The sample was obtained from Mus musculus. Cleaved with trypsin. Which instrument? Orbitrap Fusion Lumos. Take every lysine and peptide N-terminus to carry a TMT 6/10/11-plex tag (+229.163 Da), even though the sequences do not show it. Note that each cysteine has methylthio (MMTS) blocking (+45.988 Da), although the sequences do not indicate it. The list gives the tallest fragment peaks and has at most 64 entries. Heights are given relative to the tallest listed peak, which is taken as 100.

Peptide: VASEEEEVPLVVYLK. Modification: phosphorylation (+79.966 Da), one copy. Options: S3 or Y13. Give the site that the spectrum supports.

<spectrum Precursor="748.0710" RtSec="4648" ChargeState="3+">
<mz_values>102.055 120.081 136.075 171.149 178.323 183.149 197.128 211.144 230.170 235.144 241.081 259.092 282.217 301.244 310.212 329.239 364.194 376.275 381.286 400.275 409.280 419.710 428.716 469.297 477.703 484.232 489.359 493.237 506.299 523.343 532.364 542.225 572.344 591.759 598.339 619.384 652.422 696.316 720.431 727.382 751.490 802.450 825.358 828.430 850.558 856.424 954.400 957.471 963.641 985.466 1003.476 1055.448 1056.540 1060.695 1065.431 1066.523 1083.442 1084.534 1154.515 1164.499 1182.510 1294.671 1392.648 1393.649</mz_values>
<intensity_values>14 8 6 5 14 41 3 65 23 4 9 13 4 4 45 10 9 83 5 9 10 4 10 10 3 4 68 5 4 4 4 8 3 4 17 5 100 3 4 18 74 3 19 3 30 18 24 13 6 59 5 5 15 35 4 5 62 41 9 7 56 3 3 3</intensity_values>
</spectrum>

The modification is on S3: VAS[Phospho]EEEEVPLVVYLK. Judged by y3 at 652.422, y4 at 751.490 and b7 at 1083.442, the fit is to S3 and not to Y13.

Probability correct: 99%
Assignments:
* 102.055 = E immonium
* 136.075 = Y immonium
* 183.149 = internal PL-CO
* 197.128 = internal VP
* 211.144 = internal PL
* 230.170 = tag ion
* 241.081 = internal EE-H2O
* 259.092 = internal EE
* 301.244 = a1
* 310.212 = internal VPL
* 329.239 = b1
* 376.275 = y1
* 400.275 = b2
* 409.280 = internal VPLV
* 469.297 = b3-H3PO4
* 489.359 = y2
* 572.344 = internal PLVVY
* 598.339 = b4-H3PO4
* 652.422 = y3
* 696.316 = b4
* 727.382 = b5-H3PO4
* 751.490 = y4
* 825.358 = b5
* 850.558 = y5
* 856.424 = b6-H3PO4
* 954.400 = b6
* 963.641 = y6
* 985.466 = b7-H3PO4
* 1055.448 = a7
* 1060.695 = y7
* 1065.431 = b7-H2O
* 1083.442 = b7
* 1084.534 = b8-H3PO4
* 1154.515 = a8
* 1164.499 = b8-H2O
* 1182.510 = b8
* 1294.671 = b10-H3PO4
* 1392.648 = b10
* 1393.649 = b10 13C